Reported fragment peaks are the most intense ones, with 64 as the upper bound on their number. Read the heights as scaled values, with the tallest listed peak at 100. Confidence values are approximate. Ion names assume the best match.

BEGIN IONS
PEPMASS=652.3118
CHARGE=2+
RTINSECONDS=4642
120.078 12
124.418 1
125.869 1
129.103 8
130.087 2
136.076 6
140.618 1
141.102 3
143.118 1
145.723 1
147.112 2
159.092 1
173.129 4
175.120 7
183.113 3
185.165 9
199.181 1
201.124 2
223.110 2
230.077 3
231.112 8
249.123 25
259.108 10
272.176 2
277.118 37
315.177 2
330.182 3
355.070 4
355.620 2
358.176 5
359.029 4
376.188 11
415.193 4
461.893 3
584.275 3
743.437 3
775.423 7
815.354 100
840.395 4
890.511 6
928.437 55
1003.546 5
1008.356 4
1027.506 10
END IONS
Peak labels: 175.120 (y1 +R); 584.275 (y4 +MFM); 815.354 (y7 +GSS); 928.437 (y8 +I); 1027.506 (y9 +V); 277.118 (b2 +EF); 376.188 (b3 +V); 259.108 (b2-H2O); 358.176 (b3-H2O); 249.123 (a2)
Suggested sequence: EFVIGSSMFMR
Match probability: 0.99
Precursor mass error: -0.8 ppm; Share of listed intensity explained: 68%; Backbone bonds with an ion: 5 of 10; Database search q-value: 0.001; Species: Plasmodium falciparum; Measured neutral mass: 1302.609 Da; Residues whose order the peaks leave open: E1-F2, G5-S7, M8-M10

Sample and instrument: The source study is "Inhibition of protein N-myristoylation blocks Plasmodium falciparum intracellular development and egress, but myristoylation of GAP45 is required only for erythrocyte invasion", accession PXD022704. The sample was sourced from Plasmodium falciparum 3D7. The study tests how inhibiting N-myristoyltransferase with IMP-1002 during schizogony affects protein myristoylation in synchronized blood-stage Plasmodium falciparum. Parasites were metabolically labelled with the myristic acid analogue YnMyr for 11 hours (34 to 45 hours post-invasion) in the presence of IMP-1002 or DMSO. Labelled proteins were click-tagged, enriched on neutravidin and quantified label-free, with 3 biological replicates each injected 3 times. Experimental condition: strain: 3D7; material: schizont-stage parasites (saponin-lysed infected erythrocytes); treatment: vehicle (DMSO); time: 11 hours labelling, 34 to 45 hours post-invasion; medium: RPMI 1640 with Albumax II; extract: YnMyr-labelled proteins, neutravidin enriched. The sample was digested using trypsin. Acquired on Q Exactive.